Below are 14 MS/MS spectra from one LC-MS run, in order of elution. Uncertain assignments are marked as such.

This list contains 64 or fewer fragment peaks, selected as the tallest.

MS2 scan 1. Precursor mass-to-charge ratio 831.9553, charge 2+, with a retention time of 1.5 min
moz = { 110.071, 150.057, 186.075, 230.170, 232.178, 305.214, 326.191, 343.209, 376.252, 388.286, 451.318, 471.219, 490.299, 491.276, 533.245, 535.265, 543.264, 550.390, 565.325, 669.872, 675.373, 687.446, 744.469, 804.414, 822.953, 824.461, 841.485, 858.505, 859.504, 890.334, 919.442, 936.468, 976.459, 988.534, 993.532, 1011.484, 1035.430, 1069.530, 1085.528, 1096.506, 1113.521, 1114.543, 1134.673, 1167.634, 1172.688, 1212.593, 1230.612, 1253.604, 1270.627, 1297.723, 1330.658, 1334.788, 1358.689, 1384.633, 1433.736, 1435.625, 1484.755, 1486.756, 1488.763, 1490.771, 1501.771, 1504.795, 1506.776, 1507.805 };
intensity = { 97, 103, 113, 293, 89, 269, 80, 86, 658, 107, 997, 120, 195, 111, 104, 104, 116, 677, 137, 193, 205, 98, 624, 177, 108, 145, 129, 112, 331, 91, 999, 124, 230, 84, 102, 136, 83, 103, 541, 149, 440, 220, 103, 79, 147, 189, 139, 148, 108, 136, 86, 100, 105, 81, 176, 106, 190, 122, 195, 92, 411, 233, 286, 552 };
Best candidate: (tmtpro)-ANGQEN(deam)GHVK(tmtpro) - 99%
Chemical formula: C58[13C]14H117N17[15N]4O23
Order not fixed by the main ion series: G3-Q4
Matched peaks: y1+ (451.318), y2+ (550.390), y3+ (687.446), y4+ (744.469), y5+ (859.504), y6+ (988.534), b1+ (376.252), b2+ (490.299), b4+ (675.373), b5+ (804.414), b6+ (919.442), b7+ (976.459), b8+ (1113.521), b9+ (1212.593), y9-NH3+ (1270.627), b8-NH3+ (1096.506), a8+ (1085.528), parent-H2O++ (822.953), H immonium (110.071), cleaved tag (305.214)

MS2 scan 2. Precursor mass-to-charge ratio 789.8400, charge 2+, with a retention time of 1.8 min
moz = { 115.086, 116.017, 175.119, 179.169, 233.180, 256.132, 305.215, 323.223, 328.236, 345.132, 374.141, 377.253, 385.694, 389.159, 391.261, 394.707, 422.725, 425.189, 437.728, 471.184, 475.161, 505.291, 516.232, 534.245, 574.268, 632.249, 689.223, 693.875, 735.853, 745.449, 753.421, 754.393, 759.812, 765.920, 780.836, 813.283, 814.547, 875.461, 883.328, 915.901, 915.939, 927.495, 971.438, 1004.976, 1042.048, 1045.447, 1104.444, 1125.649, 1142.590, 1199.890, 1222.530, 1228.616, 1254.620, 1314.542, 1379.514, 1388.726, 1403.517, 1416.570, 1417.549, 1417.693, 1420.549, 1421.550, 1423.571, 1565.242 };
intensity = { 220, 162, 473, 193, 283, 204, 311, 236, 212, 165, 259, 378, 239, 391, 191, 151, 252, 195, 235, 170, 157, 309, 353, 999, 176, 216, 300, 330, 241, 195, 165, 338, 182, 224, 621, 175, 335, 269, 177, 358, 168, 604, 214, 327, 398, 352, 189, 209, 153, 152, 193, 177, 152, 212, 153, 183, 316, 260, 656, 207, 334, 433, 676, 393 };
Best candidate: (tmtpro)-GTC(cam)FC(cam)DQAC(cam)R - 30%
Matched peaks: y1+ (175.119), y4+ (534.245), b6+ (1045.447), y3-NH3+ (389.159), y4-H2O+ (516.232), y5-NH3+ (632.249), parent-H2O++ (780.836), cleaved tag (305.215)

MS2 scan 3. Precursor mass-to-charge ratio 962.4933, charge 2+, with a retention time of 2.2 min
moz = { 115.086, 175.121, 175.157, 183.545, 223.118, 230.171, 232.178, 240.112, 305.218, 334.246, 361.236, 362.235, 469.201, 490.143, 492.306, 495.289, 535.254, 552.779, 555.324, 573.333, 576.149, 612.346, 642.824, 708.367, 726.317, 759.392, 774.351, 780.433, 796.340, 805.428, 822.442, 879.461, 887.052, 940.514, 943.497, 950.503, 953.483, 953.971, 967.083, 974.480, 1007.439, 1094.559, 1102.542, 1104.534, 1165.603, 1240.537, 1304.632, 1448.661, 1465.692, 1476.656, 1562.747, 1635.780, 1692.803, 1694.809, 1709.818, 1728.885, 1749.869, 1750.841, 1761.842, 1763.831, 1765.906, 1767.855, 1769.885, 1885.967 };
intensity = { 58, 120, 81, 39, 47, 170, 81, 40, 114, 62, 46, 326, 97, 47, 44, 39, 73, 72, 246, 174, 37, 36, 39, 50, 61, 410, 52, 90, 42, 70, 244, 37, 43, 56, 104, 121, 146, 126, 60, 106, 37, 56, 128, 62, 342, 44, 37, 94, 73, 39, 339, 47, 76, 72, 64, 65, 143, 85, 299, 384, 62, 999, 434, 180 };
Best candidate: (tmtpro)-GPNGEAGSAGPP(ox)GPP(ox)GLR - 70%
Matched peaks: y1+ (175.121), y5+ (555.324), y6+ (612.346), y8+ (822.442), y9+ (879.461), y10+ (950.503), y12+ (1094.559), y13+ (1165.603), y16+ (1465.692), y17+ (1562.747), b1+ (362.235), b3+ (573.333), b5+ (759.392), b8+ (974.480), b10+ (1102.542), b17+ (1749.869), y7-NH3+ (708.367), y8-NH3+ (805.428), y16-NH3+ (1448.661), a1+ (334.246), parent-H2O++ (953.483), parent-NH3++ (953.971), int. PNGEA (469.201), int. PP(ox)GPP(ox)G (535.254)

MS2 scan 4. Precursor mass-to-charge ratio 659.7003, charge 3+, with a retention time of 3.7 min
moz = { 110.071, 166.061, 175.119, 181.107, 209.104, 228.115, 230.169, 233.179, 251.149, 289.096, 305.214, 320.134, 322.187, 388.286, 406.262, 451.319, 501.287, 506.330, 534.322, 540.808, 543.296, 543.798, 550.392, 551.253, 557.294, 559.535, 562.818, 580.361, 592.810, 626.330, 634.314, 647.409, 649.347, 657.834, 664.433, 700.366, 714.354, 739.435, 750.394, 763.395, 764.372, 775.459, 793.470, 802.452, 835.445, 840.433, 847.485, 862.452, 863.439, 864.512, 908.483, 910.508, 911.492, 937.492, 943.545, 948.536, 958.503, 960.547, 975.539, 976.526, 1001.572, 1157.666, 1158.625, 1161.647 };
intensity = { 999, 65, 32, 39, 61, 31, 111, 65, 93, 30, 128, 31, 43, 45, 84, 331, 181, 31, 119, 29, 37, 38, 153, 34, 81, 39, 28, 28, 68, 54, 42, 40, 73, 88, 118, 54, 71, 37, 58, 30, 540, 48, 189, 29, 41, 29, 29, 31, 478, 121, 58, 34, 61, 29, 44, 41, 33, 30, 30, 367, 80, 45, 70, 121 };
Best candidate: (tmtpro)-TQN(deam)DVLHAENVK(tmtpro) - 98%
Chemical formula: C73[13C]14H143N19[15N]4O28
Source protein: Radixin (RDX, P35241)
Organism: Homo sapiens
Order not fixed by the main ion series: none
Matched peaks: y1+ (451.319), y2+ (550.392), y3+ (664.433), y4+ (793.470), y5+ (864.512), y6+ (1001.572), y6++ (501.287), b1+ (406.262), b2+ (534.322), b3+ (649.347), b4+ (764.372), b5+ (863.439), b6+ (976.526), b7++ (557.294), b8++ (592.810), b10++ (714.354), y3-NH3+ (647.409), y4-H2O+ (775.459), y5-NH3+ (847.485), b6-H2O+ (958.503), a2+ (506.330), a5+ (835.445), a6+ (948.536), int. HA-CO (181.107), int. HA (209.104), int. LH (251.149), int. LHA (322.187), H immonium (110.071), cleaved tag (305.214)

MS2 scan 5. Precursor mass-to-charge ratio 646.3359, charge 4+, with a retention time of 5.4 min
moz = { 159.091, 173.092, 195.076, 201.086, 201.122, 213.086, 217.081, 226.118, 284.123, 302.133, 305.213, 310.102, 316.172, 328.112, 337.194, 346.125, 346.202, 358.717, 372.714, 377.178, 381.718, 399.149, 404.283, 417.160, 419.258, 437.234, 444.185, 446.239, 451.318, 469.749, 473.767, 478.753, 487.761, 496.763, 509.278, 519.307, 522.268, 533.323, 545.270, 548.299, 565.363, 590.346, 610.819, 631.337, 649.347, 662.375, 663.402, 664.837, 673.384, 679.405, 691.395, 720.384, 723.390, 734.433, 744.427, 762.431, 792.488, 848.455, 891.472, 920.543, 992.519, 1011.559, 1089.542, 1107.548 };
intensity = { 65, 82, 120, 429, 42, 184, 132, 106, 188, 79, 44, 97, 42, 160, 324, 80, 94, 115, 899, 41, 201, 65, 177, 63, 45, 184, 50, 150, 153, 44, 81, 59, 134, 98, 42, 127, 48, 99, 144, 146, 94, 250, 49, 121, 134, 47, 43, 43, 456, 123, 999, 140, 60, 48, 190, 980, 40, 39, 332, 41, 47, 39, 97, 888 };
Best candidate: (tmtpro)-GGETAQSADPQWEQLNNK(tmtpro) picked at isotope +1 - 90%
Chemical formula: C98[13C]14H175N27[15N]4O38
Source protein: Heparin cofactor 2 (SERPIND1, P05546)
Organism: Homo sapiens
Order not fixed by the main ion series: G1-G2, Q6-E13
Matched peaks: y1+ (451.318), y2+ (565.363), y3+ (679.405), y4+ (792.488), y5+ (920.543), b2+ (419.258), b3+ (548.299), b4+ (649.347), b5+ (720.384), y3-NH3+ (662.375), b4-H2O+ (631.337), W immonium (159.091), cleaved tag (305.213)

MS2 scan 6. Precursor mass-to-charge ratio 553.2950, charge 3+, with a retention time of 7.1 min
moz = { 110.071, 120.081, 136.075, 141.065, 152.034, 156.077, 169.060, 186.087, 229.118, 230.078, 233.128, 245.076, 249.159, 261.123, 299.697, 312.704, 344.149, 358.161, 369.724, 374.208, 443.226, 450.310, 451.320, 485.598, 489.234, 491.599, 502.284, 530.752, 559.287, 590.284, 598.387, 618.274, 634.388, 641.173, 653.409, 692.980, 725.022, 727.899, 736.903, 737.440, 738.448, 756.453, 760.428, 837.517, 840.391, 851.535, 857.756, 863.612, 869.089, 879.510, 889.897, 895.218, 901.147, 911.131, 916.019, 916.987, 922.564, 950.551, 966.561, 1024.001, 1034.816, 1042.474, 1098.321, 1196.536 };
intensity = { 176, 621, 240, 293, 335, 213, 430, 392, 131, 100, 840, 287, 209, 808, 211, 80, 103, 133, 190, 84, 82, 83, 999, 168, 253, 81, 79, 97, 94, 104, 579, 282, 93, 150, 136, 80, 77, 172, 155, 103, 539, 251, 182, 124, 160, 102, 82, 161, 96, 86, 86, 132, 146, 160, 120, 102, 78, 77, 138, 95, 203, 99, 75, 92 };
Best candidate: GQPYIDEVGTFK(tmtpro) - 70%
Matched peaks: y1+ (451.320), y2+ (598.387), y2++ (299.697), y4+ (756.453), y10++ (736.903), y10+++ (491.599), b2+ (186.087), b5+ (559.287), y4-H2O+ (738.448), y4-H2O++ (369.724), y5-H2O+ (837.517), y6-H2O+ (966.561), y10-H2O++ (727.899), b2-NH3+ (169.060), b10-H2O+ (1042.474), int. IDE (358.161), int. PYI (374.208), int. PYID (489.234), int. PYIDE (618.274), F immonium (120.081), Y immonium (136.075)

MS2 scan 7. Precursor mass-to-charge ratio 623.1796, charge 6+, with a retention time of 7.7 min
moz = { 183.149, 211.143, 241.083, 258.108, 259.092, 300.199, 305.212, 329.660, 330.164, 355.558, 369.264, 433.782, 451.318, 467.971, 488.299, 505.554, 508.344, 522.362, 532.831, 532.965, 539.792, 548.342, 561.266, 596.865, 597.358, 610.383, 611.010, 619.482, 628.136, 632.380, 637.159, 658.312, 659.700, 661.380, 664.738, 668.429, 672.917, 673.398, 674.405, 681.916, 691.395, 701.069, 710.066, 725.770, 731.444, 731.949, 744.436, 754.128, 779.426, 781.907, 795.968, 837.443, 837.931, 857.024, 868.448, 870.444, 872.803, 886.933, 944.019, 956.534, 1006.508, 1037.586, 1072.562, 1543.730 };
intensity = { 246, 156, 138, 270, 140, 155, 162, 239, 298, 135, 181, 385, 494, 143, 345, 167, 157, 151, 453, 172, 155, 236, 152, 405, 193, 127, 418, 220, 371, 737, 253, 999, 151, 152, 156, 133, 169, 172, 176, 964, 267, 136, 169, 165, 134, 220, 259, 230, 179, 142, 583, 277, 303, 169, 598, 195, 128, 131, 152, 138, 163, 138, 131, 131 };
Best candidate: (tmtpro)-K(tmtpro)EPTQAVVEEQVLDK(tmtpro)EEPLPEEQR picked at isotope +1 - 99%
Chemical formula: C145[13C]21H273N35[15N]6O54
Source protein: Band 4.1-like protein 2 (EPB41L2, O43491)
Organism: Homo sapiens
Order not fixed by the main ion series: P3-T4, E10-L13, D14-E17, P18-L19, E21-R24
Matched peaks: y4+ (561.266), y5+ (658.312), y5++ (329.660), y7+ (868.448), y11++ (837.443), b1++ (369.264), b2++ (433.782), b4++ (532.831), b5++ (596.865), b6++ (632.380), b7++ (681.916), b8++ (731.444), b9++ (795.968), b7-H2O++ (672.917), b7-NH3++ (673.398), int. PL-CO (183.149), int. PL (211.143), int. EE-H2O (241.083), int. EQ (258.108), int. EE (259.092), int. K(tmtpro)EE (691.395), cleaved tag (305.212), y5++ M+1 (330.164), b8++ M+1 (731.949)

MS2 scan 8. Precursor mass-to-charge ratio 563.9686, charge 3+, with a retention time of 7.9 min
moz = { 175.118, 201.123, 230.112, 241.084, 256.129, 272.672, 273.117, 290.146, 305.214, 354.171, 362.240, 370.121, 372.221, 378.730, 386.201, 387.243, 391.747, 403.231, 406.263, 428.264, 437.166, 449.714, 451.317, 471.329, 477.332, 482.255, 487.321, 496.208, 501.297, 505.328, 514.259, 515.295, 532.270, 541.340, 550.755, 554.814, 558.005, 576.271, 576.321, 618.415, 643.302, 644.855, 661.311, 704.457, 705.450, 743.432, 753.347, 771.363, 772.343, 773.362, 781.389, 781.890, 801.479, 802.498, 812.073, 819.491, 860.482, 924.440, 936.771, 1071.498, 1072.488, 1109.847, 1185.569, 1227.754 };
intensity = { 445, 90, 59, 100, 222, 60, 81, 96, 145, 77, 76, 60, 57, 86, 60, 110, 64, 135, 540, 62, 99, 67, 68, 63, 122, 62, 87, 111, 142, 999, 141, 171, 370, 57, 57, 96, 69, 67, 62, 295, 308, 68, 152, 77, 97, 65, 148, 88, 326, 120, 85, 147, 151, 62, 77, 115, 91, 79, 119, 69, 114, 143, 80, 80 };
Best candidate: (tmtpro)-TVLSNVQ(-nh3)EELDR - 60%
Matched peaks: y1+ (175.118), y2+ (290.146), y3+ (403.231), y4+ (532.270), y5+ (661.311), y6+ (772.343), y9+ (1072.488), y10+ (1185.569), b1+ (406.263), b2+ (505.328), b3+ (618.415), b4+ (705.450), b5+ (819.491), y2-NH3+ (273.117), y3-NH3+ (386.201), y4-H2O+ (514.259), y5-H2O+ (643.302), b2-H2O+ (487.321), b5-H2O+ (801.479), a2+ (477.332), int. LS (201.123), int. Q(-nh3)EE (370.121), cleaved tag (305.214)

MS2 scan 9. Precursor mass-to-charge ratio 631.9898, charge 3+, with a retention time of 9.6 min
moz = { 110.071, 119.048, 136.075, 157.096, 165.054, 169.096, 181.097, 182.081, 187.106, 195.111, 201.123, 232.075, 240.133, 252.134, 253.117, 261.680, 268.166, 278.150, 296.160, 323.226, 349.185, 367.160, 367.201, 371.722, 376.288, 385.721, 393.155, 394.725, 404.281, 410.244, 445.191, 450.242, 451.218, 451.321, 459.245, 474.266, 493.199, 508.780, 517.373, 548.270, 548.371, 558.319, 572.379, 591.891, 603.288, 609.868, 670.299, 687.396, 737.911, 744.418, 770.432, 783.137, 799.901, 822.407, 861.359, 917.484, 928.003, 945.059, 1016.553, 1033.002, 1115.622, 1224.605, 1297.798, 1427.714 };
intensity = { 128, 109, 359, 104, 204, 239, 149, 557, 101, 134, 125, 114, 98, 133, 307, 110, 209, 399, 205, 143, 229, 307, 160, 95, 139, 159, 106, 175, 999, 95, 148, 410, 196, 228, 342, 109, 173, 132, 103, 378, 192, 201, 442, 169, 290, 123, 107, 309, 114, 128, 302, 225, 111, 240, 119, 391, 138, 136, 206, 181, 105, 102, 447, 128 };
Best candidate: (tmtpro)-VPADTEVVC(cam)APPTAY - 99%
Chemical formula: C78[13C]7H133N17[15N]2O27S
Source protein: Triosephosphate isomerase (TPI1, P60174)
Organism: Homo sapiens
Termini: one end was not made by the enzyme
Order not fixed by the main ion series: P2-D4, T5-E6, C9-A10, P12-T13
Matched peaks: y1+ (182.081), y2+ (253.117), y4+ (451.218), y5+ (548.270), b1+ (404.281), b4+ (687.396), b6+ (917.484), b7+ (1016.553), b8+ (1115.622), b5-H2O+ (770.432), a1+ (376.288), int. PPT-H2O (278.150), int. PPT (296.160), int. DTEV (445.191), Y immonium (136.075)

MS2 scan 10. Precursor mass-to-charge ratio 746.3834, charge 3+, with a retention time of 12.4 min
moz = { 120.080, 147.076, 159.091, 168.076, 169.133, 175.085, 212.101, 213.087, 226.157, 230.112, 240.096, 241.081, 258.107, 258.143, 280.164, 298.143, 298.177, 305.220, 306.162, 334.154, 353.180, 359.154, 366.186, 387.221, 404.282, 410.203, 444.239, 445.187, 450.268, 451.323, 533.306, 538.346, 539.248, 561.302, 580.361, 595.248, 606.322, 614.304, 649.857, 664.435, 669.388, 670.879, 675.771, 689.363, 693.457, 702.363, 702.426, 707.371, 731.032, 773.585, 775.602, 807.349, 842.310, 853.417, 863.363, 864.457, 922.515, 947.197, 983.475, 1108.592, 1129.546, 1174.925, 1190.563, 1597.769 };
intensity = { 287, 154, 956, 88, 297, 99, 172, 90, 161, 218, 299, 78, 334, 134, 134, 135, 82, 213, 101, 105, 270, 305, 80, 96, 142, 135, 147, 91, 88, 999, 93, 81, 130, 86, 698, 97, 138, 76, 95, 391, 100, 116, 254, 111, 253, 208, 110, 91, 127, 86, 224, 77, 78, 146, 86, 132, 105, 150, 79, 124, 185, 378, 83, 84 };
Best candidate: EQLGPVTQEFWDNLEK(tmtpro) - 90%
Chemical formula: C95[13C]7H154N22[15N]2O32
Order not fixed by the main ion series: E1-Q2, L3-F10, D12-L14
Matched peaks: y1+ (451.323), y2+ (580.361), y5+ (922.515), y6+ (1108.592), b2+ (258.107), b10+ (1129.546), b2-H2O+ (240.096), b2-NH3+ (241.081), b3-H2O+ (353.180), b4-H2O+ (410.203), b6-H2O+ (606.322), b7-H2O+ (707.371), a2+ (230.112), int. PVT-H2O (280.164), int. PVT (298.177), int. FW (334.154), int. TQE (359.154), F immonium (120.080), W immonium (159.091)

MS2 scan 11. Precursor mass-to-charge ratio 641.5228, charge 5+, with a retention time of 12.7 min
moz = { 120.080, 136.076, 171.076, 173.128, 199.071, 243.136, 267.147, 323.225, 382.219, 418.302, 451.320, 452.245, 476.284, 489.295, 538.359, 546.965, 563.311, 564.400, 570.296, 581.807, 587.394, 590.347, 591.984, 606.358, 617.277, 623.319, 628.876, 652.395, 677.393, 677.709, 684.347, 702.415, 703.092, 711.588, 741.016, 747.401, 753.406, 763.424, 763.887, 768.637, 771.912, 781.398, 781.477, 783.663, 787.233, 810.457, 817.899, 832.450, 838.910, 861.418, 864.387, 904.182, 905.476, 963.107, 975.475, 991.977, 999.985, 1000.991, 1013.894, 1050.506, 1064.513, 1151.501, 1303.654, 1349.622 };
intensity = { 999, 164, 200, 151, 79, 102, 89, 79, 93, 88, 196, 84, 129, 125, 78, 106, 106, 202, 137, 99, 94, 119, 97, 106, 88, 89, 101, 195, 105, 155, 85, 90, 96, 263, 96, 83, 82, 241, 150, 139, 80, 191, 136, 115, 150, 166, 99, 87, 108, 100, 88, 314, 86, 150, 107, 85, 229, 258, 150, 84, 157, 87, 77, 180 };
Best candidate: (tmtpro)-GNSSESIEAIREYEEEFFQNSK(tmtpro) picked at isotope +2 - 90%
Chemical formula: C127[13C]14H215N31[15N]4O49
Source protein: Dynamin-like GTPase OPA1, mitochondrial (OPA1, O60313)
Organism: Homo sapiens
Order not fixed by the main ion series: G1-N2, S4-E15, F17-Q19
Matched peaks: y1+ (451.320), y2+ (538.359), y3+ (652.395), b2+ (476.284), b3+ (563.311), b15++ (999.985), b16++ (1064.513), y4-NH3+ (763.424), y4-NH3++ (382.219), F immonium (120.080), Y immonium (136.076)

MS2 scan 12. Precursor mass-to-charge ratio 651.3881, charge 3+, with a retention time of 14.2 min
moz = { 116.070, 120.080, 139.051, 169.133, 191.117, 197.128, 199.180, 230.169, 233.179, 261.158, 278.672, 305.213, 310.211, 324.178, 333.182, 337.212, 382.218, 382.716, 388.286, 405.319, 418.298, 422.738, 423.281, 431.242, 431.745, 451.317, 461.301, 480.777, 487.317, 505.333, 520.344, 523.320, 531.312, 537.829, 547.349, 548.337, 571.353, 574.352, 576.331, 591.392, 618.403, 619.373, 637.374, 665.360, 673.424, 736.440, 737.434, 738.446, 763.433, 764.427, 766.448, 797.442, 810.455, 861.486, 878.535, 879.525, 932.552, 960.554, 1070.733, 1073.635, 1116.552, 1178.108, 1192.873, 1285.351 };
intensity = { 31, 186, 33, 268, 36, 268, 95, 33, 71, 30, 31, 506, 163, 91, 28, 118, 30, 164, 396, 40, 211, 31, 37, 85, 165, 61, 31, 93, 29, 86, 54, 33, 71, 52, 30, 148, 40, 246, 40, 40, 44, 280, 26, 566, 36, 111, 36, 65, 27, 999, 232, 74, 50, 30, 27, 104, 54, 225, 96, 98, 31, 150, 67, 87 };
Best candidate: (tmtpro)-LSC(cam)VPVLIFAN(-nh3)K(tmtpro) - 75%
Matched peaks: y1+ (451.317), y2+ (548.337), y3+ (619.373), y4+ (766.448), y5+ (879.525), b1+ (418.298), b2+ (505.333), b3+ (665.360), b4+ (764.427), b5+ (861.486), b6+ (960.554), b7+ (1073.635), y2-NH3+ (531.312), y7-NH3++ (537.829), b2-H2O+ (487.317), a3+ (637.374), a4+ (736.440), a6+ (932.552), int. VP-CO (169.133), int. VP (197.128), int. IF (261.158), int. PVL (310.211), F immonium (120.080), cleaved tag (305.213)

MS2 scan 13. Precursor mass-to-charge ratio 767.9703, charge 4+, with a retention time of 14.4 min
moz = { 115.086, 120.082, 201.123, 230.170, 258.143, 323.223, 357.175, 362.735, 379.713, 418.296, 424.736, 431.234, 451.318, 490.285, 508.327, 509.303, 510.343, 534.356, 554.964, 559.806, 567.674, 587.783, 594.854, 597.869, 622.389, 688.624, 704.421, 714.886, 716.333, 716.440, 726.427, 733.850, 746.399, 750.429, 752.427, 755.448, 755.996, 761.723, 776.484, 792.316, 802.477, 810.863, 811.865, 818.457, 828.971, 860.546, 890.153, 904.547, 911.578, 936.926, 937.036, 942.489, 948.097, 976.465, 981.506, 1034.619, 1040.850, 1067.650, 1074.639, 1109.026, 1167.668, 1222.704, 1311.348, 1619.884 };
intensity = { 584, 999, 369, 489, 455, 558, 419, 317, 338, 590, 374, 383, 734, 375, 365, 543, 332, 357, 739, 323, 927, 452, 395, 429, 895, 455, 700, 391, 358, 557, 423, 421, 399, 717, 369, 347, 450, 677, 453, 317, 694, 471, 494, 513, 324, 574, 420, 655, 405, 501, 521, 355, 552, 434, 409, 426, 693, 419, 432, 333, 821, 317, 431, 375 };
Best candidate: (tmtpro)-GFLR(cit)GVVGGVTGIITK(tmtpro)PVEGAK(tmtpro) - 25%
Matched peaks: y1+ (451.318), y6+ (904.547), y12++ (911.578), y16++ (1067.650), b2+ (509.303), b3+ (622.389), b7+ (1034.619), b8-NH3+ (1074.639), F immonium (120.082)

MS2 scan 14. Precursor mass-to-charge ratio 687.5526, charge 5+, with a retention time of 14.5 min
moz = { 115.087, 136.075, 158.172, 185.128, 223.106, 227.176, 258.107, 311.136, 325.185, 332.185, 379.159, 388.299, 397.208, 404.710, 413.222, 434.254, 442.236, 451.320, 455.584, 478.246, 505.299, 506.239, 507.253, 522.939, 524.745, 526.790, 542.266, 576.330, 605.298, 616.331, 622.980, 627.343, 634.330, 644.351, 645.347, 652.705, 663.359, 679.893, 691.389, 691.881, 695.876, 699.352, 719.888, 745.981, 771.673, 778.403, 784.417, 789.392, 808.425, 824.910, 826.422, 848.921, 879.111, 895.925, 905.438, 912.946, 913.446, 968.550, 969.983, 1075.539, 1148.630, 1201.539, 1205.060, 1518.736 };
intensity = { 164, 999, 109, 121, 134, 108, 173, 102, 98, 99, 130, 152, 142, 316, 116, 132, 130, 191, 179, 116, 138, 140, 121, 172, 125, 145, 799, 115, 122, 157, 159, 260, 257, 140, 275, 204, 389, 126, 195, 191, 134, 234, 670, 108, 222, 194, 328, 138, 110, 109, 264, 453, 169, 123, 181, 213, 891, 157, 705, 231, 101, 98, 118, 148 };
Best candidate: (tmtpro)-EAASYQEALARLEEEGQSLK(tmtpro)DEMAR picked at isotope +1 - 50%; or (tmtpro)-EAASYQ(deam)EALARLEEEGQSLK(tmtpro)DEMAR - 50%
Either deamidation, or the instrument picked a heavier isotope.
Source protein: Glial fibrillary acidic protein (GFAP, P14136)
Organism: Homo sapiens
Matched peaks for the first candidate: y4+ (506.239), y5++ (311.136), y8++ (627.343), y10++ (719.888), y11++ (784.417), y12++ (848.921), y13++ (913.446), y14++ (969.983), b1+ (434.254), b2+ (505.299), b3+ (576.330), b4+ (663.359), b5+ (826.422), y7-H2O+ (1148.630), b4-H2O+ (645.347), b5-H2O+ (808.425), int. AL (185.128), int. QE (258.107), int. SYQ (379.159), Y immonium (136.075)

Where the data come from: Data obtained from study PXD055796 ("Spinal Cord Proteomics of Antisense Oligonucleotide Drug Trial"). Taxon: Homo sapiens. Recorded for this sample: run type: fraction series; material: spinal cord tissue; extract: high-pH reversed-phase peptide fraction; fraction: 56. Protein digestion was performed with trypsin. Which instrument and fragmentation? Orbitrap Astral and HCD.